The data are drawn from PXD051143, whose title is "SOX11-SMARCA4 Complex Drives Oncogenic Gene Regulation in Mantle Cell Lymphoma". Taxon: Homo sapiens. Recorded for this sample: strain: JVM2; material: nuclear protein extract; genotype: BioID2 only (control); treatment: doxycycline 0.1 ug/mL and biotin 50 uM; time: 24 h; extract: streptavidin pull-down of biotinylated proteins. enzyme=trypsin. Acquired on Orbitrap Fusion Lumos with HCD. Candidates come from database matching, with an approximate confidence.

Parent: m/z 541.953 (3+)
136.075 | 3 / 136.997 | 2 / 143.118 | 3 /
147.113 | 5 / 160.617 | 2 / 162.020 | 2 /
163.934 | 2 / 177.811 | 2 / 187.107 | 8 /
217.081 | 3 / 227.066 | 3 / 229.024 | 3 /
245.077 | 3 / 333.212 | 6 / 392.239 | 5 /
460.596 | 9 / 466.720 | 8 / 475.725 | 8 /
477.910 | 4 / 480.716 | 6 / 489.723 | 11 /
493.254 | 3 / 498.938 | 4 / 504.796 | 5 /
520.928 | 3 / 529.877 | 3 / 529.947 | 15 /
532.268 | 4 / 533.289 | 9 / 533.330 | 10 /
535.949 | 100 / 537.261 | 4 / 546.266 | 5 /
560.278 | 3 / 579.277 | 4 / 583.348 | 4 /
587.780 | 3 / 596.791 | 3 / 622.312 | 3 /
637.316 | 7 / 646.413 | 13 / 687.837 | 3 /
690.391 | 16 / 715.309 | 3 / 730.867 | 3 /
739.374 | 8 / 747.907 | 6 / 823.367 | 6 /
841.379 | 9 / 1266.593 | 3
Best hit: EDSQRPGAHLTVK(+58.01)K, probability 75%
Precursor neutral mass: 1622.837 Da
Fragment ions: y1 147.11, y2 333.21, y4 533.33, y5 646.41, y6++ 392.24, y9++ 504.80, y12++ 690.39, y12+++ 460.60, y13++ 747.91, y13+++ 498.94, b2 245.08, b8 841.38, b9++ 489.72, b10++ 546.27, b11++ 596.79, b13++ 739.37, b2-H2O 227.07, b8-H2O 823.37, b9-H2O++ 480.72, b10-H2O++ 537.26, b11-H2O++ 587.78, b12-H2O++ 637.32, a2 217.08, precursor-H2O+++ 535.95